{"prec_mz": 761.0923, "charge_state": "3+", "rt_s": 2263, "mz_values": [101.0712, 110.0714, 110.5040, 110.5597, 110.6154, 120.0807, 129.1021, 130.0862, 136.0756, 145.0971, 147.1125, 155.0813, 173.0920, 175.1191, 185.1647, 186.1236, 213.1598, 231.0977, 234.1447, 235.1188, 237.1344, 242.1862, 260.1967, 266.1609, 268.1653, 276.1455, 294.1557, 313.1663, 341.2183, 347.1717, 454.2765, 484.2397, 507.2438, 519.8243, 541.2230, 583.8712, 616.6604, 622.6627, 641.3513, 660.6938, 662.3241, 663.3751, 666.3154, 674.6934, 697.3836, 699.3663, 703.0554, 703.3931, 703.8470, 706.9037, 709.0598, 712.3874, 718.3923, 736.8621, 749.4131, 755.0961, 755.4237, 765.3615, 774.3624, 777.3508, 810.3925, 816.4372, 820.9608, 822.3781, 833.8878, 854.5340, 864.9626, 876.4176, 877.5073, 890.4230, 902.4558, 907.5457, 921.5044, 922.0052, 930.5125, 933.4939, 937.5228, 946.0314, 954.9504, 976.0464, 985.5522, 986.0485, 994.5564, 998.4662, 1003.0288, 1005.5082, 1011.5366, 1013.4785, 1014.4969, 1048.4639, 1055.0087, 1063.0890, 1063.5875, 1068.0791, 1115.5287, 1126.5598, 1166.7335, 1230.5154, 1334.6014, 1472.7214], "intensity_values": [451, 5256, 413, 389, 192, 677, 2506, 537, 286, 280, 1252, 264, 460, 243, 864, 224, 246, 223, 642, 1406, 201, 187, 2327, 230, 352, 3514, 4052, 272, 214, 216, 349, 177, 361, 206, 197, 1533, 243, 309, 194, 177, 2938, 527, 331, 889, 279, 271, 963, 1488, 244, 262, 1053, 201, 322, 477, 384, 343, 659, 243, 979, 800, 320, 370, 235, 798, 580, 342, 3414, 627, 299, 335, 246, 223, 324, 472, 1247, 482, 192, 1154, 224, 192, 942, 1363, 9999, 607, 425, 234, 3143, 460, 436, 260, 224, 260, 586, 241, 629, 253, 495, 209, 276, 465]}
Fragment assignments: 110.0714 is imm. H; 129.1021 is a2+; 130.0862 is y1-NH3+; 147.1125 is y1+; 155.0813 is int(PG); 185.1647 is int(IV-CO); 213.1598 is int(IV); 235.1188 is int(HP); 237.1344 is int(VH); 242.1862 is y2-H2O+; 260.1967 is y2+; 266.1609 is a3+; 268.1653 is int(PGI); 276.1455 is b3-H2O+; 294.1557 is b3+; 583.8712 is y10++; 641.3513 is b6+; 663.3751 is y17+++; 706.9037 is y12++; 709.0598 is y18+++; 820.9608 is y14++; 854.5340 is y8+; 877.5073 is y15++; 937.5228 is y16-NH3++; 946.0314 is y16++; 985.5522 is y17-H2O++; 986.0485 is y17-NH3++; 994.5564 is y17++; 1003.0288 is b18-NH3++; 1011.5366 is b18++; 1063.0890 is y18++; 1063.5875 is y18++ isotope; 1068.0791 is b19++; 1115.5287 is b10+; 1166.7335 is y10+
Rank 1: GVHPHIVEMDRRPGIIVDLK
Confidence: 0.99
Other possibilities: none found
Modified residues: none | Precursor mass error: +1.1 ppm | Bonds covered: 10 of 19 | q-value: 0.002 | From protein: Nebulette (NEBL, O76041) | Residues: 823-842 | Species: Homo sapiens | Measured neutral mass: 2280.255 Da

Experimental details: The sample analysed here came from Homo sapiens. Recorded for this sample: material: right atrium biopsy; clinical group: mitral valve regurgitation; fraction: 1. Digested with trypsin. MS2 spectra: HCD, acquired on Q Exactive.